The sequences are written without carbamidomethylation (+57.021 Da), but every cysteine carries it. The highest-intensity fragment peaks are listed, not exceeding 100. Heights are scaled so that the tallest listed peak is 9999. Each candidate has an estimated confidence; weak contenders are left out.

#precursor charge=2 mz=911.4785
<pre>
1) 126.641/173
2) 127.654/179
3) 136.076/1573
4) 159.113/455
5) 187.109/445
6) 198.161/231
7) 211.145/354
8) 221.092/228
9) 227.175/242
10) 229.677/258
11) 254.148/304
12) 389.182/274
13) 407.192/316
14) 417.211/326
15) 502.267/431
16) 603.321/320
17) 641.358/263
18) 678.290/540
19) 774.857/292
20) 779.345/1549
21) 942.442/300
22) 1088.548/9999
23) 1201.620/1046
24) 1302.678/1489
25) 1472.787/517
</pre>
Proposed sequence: SVYGLTLPLVTTEEGDK
Probability: 99%
Chemical formula: C81H132N18O29 | Monoisotopic mass: 1820.9408 Da | Share of listed intensity explained: 88% | Backbone bonds with an ion: 8 of 16 | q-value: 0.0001 | Protein match: Tyrosine--tRNA ligase (LOC113492031, A0A7E5VA03) | Position in protein: 250-266 | Measured neutral mass: 1820.942 Da | Residues whose order the peaks leave open: S1-V2, P8-V10, T12-K17
Assignments:
- y10, 1088.55
- imm Y, 136.08
- y7, 779.35
- y12, 1302.68
- y11, 1201.62
- y6, 678.29
- y14, 1472.79
- a2, 159.11
- b2, 187.11
- b5-H2O, 502.27
- int(LP), 211.15
- b6-H2O, 603.32
- b4, 407.19
- b4-H2O, 389.18
- int(YG), 221.09

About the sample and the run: The study's record names Spodoptera frugiperda and Trichoplusia ni. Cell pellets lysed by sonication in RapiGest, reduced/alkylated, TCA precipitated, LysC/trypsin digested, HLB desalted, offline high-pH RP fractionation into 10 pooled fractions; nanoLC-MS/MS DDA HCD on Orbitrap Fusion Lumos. The sample: strain: High Five; material: cells; extract: tryptic peptides, high pH reversed-phase prefractionated; method: MaxQuant Andromeda peak list, HCD FTMS. Protein cleavage by trypsin. The peak lists were processed by MaxQuant, which moves fragments of known charge to their 1+ m/z.